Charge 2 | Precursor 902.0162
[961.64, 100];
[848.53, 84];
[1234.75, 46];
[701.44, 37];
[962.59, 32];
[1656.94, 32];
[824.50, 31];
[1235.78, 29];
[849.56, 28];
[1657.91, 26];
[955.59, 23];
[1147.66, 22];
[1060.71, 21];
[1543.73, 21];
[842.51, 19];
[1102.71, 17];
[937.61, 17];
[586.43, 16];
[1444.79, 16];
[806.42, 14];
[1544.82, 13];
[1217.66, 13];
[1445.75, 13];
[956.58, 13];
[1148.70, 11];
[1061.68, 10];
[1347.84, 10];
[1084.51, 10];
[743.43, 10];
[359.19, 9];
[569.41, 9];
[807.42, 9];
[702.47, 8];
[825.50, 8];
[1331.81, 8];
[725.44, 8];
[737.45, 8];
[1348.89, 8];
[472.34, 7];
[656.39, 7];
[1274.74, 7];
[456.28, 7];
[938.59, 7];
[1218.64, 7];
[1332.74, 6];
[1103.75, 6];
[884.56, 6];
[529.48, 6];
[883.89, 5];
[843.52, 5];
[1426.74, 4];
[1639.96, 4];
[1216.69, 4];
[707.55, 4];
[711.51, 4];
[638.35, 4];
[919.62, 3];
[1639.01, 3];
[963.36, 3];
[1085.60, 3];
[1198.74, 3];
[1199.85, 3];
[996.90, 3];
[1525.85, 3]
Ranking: {"GAVDLISSVLFDGGLVIK": 0.99}
Elemental formula: C83H139N19O25 | Calculated monoisotopic mass: 1802.0190 Da | Precursor error: -0.6 ppm | Cleavages seen: 13 of 17 | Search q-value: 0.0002 | Precursor neutral mass: 1802.018 Da | Residues the ladder does not order: G1-L5
Fragment ions: 359.19 y(3), 472.34 y(4), 529.48 y(5), 586.43 y(6), 701.44 y(7), 848.53 y(8), 961.64 y(9), 1060.71 y(10), 1147.66 y(11), 1234.75 y(12), 1347.84 y(13), 456.28 b(5), 569.41 b(6), 656.39 b(7), 743.43 b(8), 842.51 b(9), 955.59 b(10), 1102.71 b(11), 1217.66 b(12), 1274.74 b(13), 1331.81 b(14), 1444.79 b(15), 1543.73 b(16), 1656.94 b(17), 1216.69 y(12)-H2O, 638.35 b(7)-H2O, 725.44 b(8)-H2O, 824.50 b(9)-H2O, 937.61 b(10)-H2O, 1426.74 b(15)-H2O, 1525.85 b(16)-H2O, 1639.01 b(17)-H2O, 1639.96 b(17)-NH3, 702.47 y(7) M+1, 825.50 b(9)-H2O M+1, 843.52 b(9) M+1, 849.56 y(8) M+1, 956.58 b(10) M+1, 962.59 y(9) M+1, 1061.68 y(10) M+1, 1103.75 b(11) M+1, 1148.70 y(11) M+1, 1218.64 b(12) M+1, 1235.78 y(12) M+1, 1332.74 b(14) M+1, 1348.89 y(13) M+1, 1445.75 b(15) M+1, 1544.82 b(16) M+1, 1657.91 b(17) M+1

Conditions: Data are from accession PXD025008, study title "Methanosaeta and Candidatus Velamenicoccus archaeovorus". Experimental condition: run type: fraction series; organism: Methanosaeta and Candidatus Velamenicoccus archaeovorus (enrichment culture); material: cells; medium: methanogenic medium with limonene as carbon source; extract: 10 000 S pellet (10kS cells); fraction: gel slice 02. Proteins were cut into peptides with trypsin. The mass spectrometer used was LTQ Orbitrap Velos, with CID as the fragmentation method. Fragment m/z values are accurate only to about 0.5.